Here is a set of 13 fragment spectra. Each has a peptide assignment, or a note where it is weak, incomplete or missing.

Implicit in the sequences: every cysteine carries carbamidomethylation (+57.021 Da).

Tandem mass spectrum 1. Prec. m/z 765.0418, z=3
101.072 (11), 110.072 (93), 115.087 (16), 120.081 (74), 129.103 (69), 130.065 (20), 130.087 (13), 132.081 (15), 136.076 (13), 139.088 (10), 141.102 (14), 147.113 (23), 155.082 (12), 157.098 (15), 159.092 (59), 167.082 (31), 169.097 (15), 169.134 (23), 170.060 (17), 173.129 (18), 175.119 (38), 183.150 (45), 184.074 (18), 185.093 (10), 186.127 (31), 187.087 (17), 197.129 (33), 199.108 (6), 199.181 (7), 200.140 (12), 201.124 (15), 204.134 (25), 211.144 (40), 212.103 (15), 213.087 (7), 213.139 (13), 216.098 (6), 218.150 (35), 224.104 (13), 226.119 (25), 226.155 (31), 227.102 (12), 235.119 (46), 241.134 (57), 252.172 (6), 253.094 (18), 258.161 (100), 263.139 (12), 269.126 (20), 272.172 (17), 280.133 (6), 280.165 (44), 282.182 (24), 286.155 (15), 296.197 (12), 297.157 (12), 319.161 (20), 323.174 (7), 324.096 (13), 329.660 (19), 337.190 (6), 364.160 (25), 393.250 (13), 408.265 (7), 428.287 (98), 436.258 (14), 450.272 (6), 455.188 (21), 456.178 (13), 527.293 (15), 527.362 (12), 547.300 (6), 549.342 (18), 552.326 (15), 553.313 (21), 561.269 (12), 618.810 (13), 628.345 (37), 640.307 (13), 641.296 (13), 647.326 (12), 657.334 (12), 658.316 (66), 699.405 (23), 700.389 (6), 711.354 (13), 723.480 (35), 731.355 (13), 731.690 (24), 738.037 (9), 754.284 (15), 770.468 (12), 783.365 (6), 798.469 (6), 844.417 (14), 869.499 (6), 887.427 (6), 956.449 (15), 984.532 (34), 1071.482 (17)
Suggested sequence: WVCTEPHEPGS(+79.97)PLPVVPLAK (80%); alternatively WVCT(+79.97)EPHEPGSPLPVVPLAK (5%); alternatively anything else (15%)
Peaks accounted for (top candidate): {"imm. H": 110.072, "y_1-H2O": 129.103, "y_1-NH3": 130.087, "y_1": 147.113, "imm. W": 159.092, "y_2-H2O": 200.140, "y_2-NH3": 201.124, "y_2": 218.150, "a_2": 258.161, "int PLA": 282.182, "b_2": 286.155, "int PVV": 296.197, "int EPH": 364.160, "int PVVP": 393.250, "y_4": 428.287, "y_7": 723.480}

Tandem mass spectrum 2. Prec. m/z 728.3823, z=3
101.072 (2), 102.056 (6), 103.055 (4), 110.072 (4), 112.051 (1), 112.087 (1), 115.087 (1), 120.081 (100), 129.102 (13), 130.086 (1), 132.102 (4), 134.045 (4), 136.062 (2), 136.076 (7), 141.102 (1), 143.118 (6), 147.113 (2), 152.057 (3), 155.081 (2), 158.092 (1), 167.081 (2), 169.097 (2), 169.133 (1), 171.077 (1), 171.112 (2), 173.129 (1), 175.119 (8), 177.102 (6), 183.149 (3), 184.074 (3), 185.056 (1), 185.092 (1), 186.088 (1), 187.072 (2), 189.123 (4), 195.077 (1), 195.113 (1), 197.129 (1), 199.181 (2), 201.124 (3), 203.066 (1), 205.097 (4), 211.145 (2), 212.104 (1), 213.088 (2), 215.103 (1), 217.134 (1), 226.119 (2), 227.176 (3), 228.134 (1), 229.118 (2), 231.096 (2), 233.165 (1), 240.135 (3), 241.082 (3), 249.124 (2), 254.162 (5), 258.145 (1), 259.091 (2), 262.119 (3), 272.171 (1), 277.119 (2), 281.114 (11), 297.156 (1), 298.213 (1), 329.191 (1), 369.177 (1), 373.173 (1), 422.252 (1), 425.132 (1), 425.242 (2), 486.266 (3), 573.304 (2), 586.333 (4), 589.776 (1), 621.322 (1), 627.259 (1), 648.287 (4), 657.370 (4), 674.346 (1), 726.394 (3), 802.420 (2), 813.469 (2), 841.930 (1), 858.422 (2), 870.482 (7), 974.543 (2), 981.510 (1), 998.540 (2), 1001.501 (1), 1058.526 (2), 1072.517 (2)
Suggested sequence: RPS(+79.97)VGAPLVDIQGGVAPAGVSR (90%)
Share of listed intensity explained: 16%; Residues the ladder does not order: R1-P2, S3-A6, V9-D10, G14-V15, P17-S21
Peaks accounted for: {"imm. Q": 101.072, "imm. R-NH3": 112.087, "y_1-NH3": 158.092, "y_1": 175.119, "b_2": 254.162, "y_7²⁺": 329.191, "b_7²⁺": 373.173, "b_4-H3PO4": 422.252, "y_6": 586.333, "b_6": 648.287, "y_7": 657.370, "y_9": 813.469, "b_8": 858.422, "y_10": 870.482, "b_10-H3PO4": 974.543, "y_11-NH3": 981.510, "y_11": 998.540, "b_10": 1072.517}

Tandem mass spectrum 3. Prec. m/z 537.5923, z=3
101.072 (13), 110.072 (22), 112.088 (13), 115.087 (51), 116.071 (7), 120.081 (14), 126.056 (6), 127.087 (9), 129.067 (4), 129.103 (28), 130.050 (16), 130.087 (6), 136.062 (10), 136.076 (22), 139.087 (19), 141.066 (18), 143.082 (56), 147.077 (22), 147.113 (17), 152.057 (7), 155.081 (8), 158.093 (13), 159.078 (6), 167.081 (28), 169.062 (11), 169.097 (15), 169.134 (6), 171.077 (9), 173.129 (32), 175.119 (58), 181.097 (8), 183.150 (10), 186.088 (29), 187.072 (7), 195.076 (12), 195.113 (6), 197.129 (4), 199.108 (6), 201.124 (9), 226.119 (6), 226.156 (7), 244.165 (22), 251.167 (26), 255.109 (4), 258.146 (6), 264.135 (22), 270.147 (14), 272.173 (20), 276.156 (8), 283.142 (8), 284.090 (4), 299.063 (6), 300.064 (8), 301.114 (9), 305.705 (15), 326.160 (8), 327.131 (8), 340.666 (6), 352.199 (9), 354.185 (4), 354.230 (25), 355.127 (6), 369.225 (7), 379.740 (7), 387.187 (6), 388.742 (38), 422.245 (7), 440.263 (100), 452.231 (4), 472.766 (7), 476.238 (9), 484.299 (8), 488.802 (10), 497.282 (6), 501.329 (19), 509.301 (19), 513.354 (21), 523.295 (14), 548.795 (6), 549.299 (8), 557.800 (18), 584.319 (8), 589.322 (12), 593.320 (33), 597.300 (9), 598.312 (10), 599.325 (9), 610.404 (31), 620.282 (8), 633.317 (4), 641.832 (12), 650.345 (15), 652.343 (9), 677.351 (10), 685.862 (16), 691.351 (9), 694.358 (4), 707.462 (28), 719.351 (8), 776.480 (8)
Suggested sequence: AAANAS(+79.97)TTNLDGLRR (95%)
Share of listed intensity explained: 25%; Residues the ladder does not order: A3-S6, N9-D11, G12-R14
Peaks accounted for: {"imm. R-NH3": 112.088, "a_2": 115.087, "b_2": 143.082, "y_1-NH3": 158.093, "y_1": 175.119, "y_4²⁺": 251.167, "y_7²⁺": 422.245, "y_8²⁺": 472.766, "y_4-NH3": 484.299, "y_4": 501.329, "y_9²⁺": 523.295, "y_10-H3PO4²⁺": 557.800, "y_11-H3PO4²⁺": 593.320, "y_5-NH3": 599.325, "y_12-H3PO4²⁺": 650.345, "y_13-H3PO4²⁺": 685.862}

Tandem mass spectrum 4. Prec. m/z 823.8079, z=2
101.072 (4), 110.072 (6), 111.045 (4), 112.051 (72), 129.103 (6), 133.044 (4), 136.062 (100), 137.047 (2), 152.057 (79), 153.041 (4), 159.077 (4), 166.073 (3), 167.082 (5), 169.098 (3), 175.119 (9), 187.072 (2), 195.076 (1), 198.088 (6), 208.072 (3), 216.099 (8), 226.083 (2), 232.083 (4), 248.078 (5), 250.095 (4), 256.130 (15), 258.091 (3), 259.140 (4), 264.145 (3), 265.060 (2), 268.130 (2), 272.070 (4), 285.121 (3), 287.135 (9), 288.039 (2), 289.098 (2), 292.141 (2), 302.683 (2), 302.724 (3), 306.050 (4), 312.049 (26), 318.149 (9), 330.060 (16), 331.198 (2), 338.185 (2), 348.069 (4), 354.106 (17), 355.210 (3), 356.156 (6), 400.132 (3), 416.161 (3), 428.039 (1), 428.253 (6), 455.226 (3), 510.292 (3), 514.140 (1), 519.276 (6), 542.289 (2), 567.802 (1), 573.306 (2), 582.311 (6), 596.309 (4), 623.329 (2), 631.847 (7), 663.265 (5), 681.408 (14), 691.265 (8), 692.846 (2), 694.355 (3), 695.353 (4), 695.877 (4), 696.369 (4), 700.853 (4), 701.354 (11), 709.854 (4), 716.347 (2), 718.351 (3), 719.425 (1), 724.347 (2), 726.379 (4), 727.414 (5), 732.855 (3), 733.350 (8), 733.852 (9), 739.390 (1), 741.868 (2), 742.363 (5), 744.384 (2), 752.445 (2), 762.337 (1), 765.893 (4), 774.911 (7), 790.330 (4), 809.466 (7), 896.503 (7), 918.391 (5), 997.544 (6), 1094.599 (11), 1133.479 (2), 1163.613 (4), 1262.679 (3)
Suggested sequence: not identified

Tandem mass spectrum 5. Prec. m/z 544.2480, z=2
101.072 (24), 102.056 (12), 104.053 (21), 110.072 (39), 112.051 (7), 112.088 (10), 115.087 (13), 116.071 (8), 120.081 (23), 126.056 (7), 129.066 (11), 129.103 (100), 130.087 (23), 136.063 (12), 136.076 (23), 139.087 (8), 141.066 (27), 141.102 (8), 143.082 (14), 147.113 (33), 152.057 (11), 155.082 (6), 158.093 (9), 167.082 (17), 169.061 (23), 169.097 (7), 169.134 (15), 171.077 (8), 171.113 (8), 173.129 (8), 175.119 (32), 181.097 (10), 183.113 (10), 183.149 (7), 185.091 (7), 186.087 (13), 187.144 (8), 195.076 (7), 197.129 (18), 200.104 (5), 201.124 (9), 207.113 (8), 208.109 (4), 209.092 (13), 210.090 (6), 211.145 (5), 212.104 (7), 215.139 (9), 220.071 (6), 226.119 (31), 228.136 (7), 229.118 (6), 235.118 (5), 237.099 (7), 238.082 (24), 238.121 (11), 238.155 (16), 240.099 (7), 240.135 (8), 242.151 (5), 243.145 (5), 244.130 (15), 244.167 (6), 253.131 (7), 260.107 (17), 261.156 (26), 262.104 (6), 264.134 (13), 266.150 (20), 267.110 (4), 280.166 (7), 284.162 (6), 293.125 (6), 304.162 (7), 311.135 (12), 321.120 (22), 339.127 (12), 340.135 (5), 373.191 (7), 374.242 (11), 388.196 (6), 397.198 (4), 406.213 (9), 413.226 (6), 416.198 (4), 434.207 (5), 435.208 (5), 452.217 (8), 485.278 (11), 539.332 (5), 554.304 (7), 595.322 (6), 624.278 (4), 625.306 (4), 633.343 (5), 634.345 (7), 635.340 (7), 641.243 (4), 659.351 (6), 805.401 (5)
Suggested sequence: TIS(+79.97)SLAMER (30%); alternatively TISS(+79.97)LAMER (15%); alternatively T(+79.97)ISSLAMER (10%); alternatively anything else (45%)
Peaks accounted for (top candidate): {"imm. E": 102.056, "imm. M": 104.053, "imm. R-NH3": 112.088, "y_1-NH3": 158.093, "y_1": 175.119, "a_2": 187.144, "b_2-H2O": 197.129, "b_2": 215.139, "b_3-H3PO4": 284.162, "y_2": 304.162, "y_7-H3PO4²⁺": 388.196, "y_3": 435.208}

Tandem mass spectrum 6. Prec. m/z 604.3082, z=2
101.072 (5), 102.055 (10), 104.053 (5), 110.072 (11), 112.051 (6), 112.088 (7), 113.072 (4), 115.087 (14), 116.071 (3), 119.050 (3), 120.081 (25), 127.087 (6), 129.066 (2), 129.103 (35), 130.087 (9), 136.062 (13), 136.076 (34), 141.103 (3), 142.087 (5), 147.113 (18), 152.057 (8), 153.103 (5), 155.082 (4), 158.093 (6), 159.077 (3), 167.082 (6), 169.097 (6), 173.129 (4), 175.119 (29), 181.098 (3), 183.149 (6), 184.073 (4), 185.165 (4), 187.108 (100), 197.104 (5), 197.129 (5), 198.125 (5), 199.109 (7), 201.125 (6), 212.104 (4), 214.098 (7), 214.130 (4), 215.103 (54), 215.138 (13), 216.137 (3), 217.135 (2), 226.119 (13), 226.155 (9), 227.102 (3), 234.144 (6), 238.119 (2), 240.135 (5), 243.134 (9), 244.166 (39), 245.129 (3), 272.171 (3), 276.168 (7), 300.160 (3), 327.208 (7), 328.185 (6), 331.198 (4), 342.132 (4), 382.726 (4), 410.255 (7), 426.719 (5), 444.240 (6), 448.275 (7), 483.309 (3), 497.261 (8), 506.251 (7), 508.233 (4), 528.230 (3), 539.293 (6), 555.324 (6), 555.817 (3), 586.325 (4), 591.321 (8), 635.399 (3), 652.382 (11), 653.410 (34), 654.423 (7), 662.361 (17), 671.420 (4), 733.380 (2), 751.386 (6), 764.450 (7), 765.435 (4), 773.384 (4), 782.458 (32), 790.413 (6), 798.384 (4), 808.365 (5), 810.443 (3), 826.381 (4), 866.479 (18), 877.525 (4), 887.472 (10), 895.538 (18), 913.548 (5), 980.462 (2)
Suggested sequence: DVLEGLRT(+79.97)PK (98%)
Share of listed intensity explained: 45%; Residues the ladder does not order: D1-V2, G5-T8
Peaks accounted for: {"imm. E": 102.055, "imm. R-NH3": 112.088, "y_1-H2O": 129.103, "y_1-NH3": 130.087, "y_1": 147.113, "a_2": 187.108, "b_2": 215.103, "y_2-H2O": 226.155, "y_2": 244.166, "b_3": 328.185, "y_8-H3PO4²⁺": 448.275, "y_4-H3PO4": 483.309, "y_8²⁺": 497.261, "parent-H3PO4²⁺": 555.324, "y_6-H3PO4": 653.410, "y_6-H2O": 733.380, "y_6": 751.386, "y_7-H3PO4": 782.458, "b_8-H3PO4": 866.479, "y_8-H3PO4": 895.538}

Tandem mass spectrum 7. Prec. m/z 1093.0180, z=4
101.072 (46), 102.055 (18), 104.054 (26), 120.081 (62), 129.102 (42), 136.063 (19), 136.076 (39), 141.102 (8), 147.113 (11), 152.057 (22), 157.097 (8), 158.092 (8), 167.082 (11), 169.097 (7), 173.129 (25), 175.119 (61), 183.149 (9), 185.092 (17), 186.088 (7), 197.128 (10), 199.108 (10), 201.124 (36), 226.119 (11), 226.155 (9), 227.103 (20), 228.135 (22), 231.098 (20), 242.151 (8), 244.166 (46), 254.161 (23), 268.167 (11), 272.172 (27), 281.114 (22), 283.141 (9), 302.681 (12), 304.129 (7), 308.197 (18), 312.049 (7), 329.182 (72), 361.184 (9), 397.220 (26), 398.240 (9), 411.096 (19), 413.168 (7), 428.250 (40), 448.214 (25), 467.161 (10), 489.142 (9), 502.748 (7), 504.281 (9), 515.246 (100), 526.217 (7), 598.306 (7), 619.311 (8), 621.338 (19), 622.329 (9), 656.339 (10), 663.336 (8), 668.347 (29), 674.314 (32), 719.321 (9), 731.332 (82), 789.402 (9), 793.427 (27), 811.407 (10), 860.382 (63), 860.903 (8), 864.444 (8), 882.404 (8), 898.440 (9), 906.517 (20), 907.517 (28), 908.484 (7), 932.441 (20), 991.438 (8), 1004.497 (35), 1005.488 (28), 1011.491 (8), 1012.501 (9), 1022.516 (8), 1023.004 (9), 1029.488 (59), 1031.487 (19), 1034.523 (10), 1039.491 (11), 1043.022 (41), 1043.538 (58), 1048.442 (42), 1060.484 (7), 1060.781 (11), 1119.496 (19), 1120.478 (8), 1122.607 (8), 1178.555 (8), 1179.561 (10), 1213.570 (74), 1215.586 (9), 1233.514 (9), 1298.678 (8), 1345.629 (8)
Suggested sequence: unassigned

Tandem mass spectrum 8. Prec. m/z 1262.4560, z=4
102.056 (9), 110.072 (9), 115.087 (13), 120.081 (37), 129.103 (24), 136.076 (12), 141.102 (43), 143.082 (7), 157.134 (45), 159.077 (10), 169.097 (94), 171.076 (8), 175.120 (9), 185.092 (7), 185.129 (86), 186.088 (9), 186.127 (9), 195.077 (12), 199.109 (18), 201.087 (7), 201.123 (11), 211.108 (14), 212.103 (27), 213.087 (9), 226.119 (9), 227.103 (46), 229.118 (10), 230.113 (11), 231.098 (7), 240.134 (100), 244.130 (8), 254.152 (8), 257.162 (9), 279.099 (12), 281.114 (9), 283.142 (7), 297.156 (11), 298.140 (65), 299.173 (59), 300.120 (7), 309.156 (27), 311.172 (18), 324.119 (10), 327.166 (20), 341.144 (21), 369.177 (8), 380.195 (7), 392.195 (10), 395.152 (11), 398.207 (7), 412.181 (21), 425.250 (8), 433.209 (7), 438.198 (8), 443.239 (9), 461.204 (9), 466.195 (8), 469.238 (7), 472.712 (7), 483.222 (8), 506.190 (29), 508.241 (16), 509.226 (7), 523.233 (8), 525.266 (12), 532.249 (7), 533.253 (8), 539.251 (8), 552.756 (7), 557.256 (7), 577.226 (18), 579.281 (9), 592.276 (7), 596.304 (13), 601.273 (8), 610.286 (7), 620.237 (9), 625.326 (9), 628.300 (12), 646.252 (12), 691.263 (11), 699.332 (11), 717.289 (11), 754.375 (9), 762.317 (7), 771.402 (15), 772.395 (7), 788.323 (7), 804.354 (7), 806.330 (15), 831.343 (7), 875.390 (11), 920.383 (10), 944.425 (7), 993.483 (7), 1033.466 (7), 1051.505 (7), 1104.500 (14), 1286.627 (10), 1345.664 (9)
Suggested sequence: no reliable match

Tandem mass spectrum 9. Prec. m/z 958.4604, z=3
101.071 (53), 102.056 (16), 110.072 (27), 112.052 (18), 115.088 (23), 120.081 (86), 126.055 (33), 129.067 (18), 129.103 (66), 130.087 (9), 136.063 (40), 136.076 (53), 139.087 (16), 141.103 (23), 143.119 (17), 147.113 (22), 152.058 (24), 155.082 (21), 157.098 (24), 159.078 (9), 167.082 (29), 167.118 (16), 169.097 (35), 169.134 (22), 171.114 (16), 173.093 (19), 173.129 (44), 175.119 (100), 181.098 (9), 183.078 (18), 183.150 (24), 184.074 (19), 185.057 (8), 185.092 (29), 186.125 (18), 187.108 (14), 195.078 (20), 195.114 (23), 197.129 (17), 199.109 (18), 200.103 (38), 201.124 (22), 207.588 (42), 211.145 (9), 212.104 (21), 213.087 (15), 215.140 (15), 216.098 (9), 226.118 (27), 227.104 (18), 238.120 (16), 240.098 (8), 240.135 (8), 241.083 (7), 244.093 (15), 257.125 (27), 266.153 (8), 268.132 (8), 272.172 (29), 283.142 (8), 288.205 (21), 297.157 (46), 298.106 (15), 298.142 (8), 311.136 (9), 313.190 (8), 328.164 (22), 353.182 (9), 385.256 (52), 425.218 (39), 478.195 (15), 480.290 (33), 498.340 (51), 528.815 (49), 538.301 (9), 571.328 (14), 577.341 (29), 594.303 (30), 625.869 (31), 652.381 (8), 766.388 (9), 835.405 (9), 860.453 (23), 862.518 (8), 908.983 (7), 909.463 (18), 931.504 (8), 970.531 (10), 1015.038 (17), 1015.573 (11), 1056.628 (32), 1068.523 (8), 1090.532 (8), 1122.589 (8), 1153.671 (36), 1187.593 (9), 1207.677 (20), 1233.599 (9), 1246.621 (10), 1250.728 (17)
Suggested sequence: none found

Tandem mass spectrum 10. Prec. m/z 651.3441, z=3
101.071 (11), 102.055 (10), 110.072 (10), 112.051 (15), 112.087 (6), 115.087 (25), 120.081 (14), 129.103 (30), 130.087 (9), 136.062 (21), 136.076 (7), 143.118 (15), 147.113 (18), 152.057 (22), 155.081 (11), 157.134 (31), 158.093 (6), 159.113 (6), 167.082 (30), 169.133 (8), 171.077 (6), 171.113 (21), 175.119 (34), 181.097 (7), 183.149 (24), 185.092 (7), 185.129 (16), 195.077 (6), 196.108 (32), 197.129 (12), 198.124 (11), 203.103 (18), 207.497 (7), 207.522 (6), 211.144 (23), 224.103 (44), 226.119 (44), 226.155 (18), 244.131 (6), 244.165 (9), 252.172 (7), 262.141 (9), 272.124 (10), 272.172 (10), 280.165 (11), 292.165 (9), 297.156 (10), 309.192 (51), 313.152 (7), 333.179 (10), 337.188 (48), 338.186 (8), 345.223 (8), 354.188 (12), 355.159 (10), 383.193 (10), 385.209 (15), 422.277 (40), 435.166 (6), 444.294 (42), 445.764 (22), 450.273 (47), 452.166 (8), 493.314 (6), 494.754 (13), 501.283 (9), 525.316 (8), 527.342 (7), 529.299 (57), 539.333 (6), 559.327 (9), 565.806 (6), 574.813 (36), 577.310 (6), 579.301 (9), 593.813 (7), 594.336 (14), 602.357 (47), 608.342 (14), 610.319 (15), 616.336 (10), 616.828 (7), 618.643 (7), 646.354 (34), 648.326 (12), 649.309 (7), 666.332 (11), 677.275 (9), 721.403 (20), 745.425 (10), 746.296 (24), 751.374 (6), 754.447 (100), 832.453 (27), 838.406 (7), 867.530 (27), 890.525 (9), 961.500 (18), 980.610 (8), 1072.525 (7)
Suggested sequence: unassigned

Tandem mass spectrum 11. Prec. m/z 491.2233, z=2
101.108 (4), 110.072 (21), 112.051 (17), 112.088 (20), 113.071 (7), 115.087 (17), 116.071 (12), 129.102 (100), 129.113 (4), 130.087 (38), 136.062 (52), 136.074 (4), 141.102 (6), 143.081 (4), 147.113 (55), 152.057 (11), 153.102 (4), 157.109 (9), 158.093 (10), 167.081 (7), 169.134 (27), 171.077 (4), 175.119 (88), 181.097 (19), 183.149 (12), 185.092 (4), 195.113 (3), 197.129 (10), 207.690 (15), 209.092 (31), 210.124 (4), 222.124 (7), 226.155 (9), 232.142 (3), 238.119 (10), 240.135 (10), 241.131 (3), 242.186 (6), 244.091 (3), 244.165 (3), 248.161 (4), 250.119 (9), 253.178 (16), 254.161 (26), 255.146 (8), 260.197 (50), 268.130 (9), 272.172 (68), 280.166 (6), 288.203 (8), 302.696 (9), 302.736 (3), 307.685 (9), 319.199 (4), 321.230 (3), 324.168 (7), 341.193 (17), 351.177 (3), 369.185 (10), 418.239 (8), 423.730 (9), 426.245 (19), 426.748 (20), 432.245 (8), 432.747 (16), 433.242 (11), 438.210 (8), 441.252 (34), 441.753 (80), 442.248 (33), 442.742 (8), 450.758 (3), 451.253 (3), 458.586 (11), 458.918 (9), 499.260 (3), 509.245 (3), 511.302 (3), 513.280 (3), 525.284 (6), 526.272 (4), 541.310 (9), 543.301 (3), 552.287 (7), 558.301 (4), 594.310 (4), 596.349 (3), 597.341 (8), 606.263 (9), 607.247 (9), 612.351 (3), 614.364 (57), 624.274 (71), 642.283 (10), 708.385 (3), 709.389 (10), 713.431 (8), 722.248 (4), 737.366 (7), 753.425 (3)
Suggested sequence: RPDS(+79.97)ADLK (95%)
Share of listed intensity explained: 29%; Residues the ladder does not order: R1-P2, S4-D6
Peaks accounted for: {"imm. K": 101.108, "imm. R-NH3": 112.088, "y_1-H2O": 129.102, "a_1": 129.113, "y_1-NH3": 130.087, "y_1": 147.113, "y_2-H2O": 242.186, "b_2": 254.161, "y_2": 260.197, "a_3": 341.193, "b_3-H2O": 351.177, "b_3": 369.185, "b_4-H3PO4": 438.210, "b_5-H3PO4": 509.245, "b_6-H3PO4": 624.274, "b_6": 722.248, "b_7-H3PO4": 737.366}

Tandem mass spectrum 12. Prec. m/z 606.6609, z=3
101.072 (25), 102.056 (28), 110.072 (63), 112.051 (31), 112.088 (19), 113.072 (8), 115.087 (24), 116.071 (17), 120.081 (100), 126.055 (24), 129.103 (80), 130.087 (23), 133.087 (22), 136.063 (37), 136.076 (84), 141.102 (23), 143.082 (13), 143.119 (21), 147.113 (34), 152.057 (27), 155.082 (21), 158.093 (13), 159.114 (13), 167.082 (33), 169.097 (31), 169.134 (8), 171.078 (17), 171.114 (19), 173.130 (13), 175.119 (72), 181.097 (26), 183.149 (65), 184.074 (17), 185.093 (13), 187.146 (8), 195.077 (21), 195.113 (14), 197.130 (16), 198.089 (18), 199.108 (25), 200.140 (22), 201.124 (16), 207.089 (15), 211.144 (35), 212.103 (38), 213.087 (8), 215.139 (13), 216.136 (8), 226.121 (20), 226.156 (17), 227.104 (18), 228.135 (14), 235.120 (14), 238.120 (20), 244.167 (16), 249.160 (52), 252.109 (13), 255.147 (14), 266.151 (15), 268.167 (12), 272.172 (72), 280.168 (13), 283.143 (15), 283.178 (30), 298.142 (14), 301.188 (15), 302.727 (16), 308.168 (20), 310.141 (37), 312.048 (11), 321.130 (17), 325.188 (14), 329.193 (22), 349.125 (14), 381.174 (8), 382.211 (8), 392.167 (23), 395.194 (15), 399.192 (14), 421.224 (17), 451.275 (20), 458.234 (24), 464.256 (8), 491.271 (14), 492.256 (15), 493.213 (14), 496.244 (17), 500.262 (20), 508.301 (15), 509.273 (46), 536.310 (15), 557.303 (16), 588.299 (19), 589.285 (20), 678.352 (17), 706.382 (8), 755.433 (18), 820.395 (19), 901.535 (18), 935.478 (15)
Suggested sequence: no confident match

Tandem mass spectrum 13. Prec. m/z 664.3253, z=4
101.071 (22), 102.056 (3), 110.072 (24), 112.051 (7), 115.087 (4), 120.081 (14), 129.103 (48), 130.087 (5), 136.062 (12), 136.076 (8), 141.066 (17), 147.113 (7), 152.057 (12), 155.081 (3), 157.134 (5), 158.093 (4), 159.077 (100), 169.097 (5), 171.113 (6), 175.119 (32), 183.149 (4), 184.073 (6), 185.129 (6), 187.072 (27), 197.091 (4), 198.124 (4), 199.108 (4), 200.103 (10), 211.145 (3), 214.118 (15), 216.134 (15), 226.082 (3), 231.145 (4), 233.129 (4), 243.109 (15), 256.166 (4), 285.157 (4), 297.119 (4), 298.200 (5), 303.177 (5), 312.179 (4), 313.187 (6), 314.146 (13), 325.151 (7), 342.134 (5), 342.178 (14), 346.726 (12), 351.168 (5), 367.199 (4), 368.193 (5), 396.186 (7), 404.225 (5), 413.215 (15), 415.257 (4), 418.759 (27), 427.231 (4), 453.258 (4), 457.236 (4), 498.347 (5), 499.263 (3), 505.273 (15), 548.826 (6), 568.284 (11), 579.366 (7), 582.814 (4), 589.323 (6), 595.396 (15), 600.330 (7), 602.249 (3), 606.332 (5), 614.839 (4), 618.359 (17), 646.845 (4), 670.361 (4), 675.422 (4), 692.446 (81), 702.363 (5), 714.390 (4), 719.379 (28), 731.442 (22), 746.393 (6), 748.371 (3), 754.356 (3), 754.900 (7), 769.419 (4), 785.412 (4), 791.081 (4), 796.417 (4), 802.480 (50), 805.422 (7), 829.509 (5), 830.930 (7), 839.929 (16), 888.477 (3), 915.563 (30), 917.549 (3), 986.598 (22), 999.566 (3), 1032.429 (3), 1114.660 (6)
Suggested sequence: MTSTTSVQNMFSLEGHTALITGATR (90%)
Share of listed intensity explained: 19%; Residues the ladder does not order: M1-T17, G22-T24
Peaks accounted for: {"imm. Q": 101.071, "imm. E": 102.056, "imm. H": 110.072, "imm. F": 120.081, "y_1-NH3": 158.093, "y_1": 175.119, "y_4": 404.225, "y_5": 505.273, "y_6": 618.359, "y_7": 731.442, "y_8": 802.480}

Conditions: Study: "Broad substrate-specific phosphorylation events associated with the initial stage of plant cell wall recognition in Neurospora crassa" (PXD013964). Sample organism: Neurospora crassa. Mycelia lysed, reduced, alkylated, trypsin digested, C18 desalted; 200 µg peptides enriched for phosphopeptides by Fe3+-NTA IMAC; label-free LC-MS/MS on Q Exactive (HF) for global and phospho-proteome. Peptides were generated by digestion with trypsin.